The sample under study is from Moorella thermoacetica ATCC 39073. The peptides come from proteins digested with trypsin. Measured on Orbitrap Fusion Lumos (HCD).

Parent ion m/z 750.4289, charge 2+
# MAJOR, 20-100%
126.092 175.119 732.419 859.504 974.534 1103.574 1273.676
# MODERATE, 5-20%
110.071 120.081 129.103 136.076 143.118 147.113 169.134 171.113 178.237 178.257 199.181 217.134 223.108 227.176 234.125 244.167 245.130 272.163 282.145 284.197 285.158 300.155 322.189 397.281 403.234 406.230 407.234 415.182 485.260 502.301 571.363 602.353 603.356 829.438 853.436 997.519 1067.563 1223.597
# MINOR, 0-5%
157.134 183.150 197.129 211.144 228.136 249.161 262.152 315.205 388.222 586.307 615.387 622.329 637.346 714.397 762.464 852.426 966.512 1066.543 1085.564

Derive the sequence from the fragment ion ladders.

Precursor m/z 750.4289 at 2+ works out to 1498.843 Da neutral mass.

Starting from water plus a proton (19.018), the y series reads from the C-terminus:
y1 175.119: +156.101 = R
y3 403.234: +228.115 = a gap that fits D + L/I, or E + V (order open)
y4 502.301: +99.067 = V
y5 615.387: +113.086 = L/I
y7 859.504: +244.117 = a gap that fits F + P, or L/I + M (order open)
y8 974.534: +115.030 = D
y9 1103.574: +129.040 = E
y ion 1273.676: +170.102 = a gap that fits A + V, or G + L/I (order open)
What is left from the last y ion to MH+: 226.17 = tentatively L/I + L/I

b series, reading in from the N-terminus, initial value a proton (1.007):
b2 227.176: +226.169 = tentatively L/I + L/I
b ion 397.281: +170.105 = a gap that fits A + V, or G + L/I (order open)

What the steps support is {226.169}{170.105}ED{244.117}LV{228.115}R; they leave the rest open. Each L may be isoleucine.

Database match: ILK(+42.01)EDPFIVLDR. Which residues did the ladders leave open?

Gap 226.169 -> IL (226.168)
Gap 170.105 -> K(+42.01) (170.106)
Gap 244.117 -> PF (244.121)
Gap 228.115 -> LD (228.111)
Total: 1498.840 Da calculated, 1498.843 Da from the precursor.

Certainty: 90%
Explained peaks: y7 at 859.50, y9 at 1103.57, y10 at 1273.68, imm K(ac)-NH3 at 126.09, y8 at 974.53, y1 at 175.12, a2 at 199.18, imm K(ac) at 143.12, b3 at 397.28, internal K(+42.01)ED at 415.18, imm F at 120.08, y4 at 502.30, internal K(+42.01)E at 300.16, internal LK(+42.01) at 284.20, y3 at 403.23, internal PF-CO at 217.13, b2 at 227.18, internal PF at 245.13, internal K(+42.01)E-H2O at 282.15, internal K(+42.01)E-CO at 272.16, y9-H2O at 1085.56, y5 at 615.39, y10(2+) at 637.35